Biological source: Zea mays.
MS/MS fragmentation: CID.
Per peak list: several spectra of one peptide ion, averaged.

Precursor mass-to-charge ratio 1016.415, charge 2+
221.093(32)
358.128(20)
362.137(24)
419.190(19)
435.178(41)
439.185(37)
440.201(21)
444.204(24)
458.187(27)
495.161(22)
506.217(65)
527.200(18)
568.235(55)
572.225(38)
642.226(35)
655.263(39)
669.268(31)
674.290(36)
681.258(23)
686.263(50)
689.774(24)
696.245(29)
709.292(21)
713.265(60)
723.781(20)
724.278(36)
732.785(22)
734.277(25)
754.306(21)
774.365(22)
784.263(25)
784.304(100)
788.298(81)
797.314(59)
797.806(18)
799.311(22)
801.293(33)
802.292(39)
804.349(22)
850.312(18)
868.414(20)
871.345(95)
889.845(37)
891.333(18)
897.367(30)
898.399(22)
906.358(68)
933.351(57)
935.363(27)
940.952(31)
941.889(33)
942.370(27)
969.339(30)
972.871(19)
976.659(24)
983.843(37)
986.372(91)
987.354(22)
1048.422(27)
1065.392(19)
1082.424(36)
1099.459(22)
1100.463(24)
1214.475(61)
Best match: DVDQNNDGQIDYSEFAAM
Posterior probability: 99%
Modified residues: none
Formula: C84H122N22O35S
Matched intensity: 35%
Bonds covered: 11 of 17
Residues whose order the peaks leave open: D1-Q4, G8-Q9, F15-A16, A17-M18
Fragment assignments:
y2 +AM	221.09
y4 +FA	439.19
y5 +E	568.24
y6 +S	655.26
y8 +DY	933.35
b4	458.19
b5 +N	572.23
b6 +N	686.26
b7 +D	801.29
b9 +GQ	986.37
b10 +I	1099.46
b11 +D	1214.48
b7-NH3	784.26
b9-NH3	969.34
b10-NH3	1082.42
DQN internal	358.13
EFAA internal	419.19
SEFA internal	435.18
DYSE internal	495.16
YSEF internal	527.20
b10 M+1	1100.46